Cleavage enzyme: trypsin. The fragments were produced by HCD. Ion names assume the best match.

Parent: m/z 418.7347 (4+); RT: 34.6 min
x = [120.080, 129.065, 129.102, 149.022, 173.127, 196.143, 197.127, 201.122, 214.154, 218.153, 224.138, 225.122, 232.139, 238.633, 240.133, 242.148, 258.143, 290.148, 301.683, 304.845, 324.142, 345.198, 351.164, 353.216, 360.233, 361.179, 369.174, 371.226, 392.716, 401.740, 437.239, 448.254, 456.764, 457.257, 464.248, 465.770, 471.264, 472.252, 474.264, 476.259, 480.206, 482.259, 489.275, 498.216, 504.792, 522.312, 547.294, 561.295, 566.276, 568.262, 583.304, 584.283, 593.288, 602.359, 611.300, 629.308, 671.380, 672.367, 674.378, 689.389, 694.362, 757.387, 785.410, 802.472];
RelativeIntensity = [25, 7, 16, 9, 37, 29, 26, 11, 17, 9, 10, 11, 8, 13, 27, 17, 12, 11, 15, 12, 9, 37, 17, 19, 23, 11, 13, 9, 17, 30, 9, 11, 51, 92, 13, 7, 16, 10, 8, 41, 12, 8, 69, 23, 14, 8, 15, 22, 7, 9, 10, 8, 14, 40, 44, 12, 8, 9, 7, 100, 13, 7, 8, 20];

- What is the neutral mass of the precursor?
  From (m/z − 1.00728) × 4 we get 1670.910 Da.

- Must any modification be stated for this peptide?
  No modifications to list.

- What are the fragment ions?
  y3+ +RGK 360.233 | y4+ +E 489.275 | y5+ +I 602.359 | y5++ 301.683 | y6+ +S 689.389 | y6++ 345.198 | y7+ +L 802.472 | y7++ 401.740 | y8++ +Q 465.770 | y9++ +L 522.312 | b2+ +EK 258.143 | b5+ +EEL 629.308 | y1-H2O+ 129.102 | y4-H2O+ 471.264 | y4-NH3+ 472.252 | y6-H2O+ 671.380 | y6-NH3+ 672.367 | y8-H2O++ 456.764 | y8-NH3++ 457.257 | b2-H2O+ 240.133 | b3-H2O+ 369.174 | b4-H2O+ 498.216 | b5-H2O+ 611.300 | int(LS-CO) 173.127 | int(LS) 201.122 | int(LQ-CO) 214.154 | int(LQ) 242.148

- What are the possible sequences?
  EKEELLQLSIERGK
Confidence in the match: secure

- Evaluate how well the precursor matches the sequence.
  The deviation from the calculated m/z of 418.7374 is -6.3 ppm.

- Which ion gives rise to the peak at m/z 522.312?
  m/z 522.312 is due to y9++, that is, the last 9 residues (LQLSIERGK), charge 2+.

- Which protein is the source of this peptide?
  Coiled-coil domain-containing protein 89 (CCDC89, Q8N998), residues 271 to 284.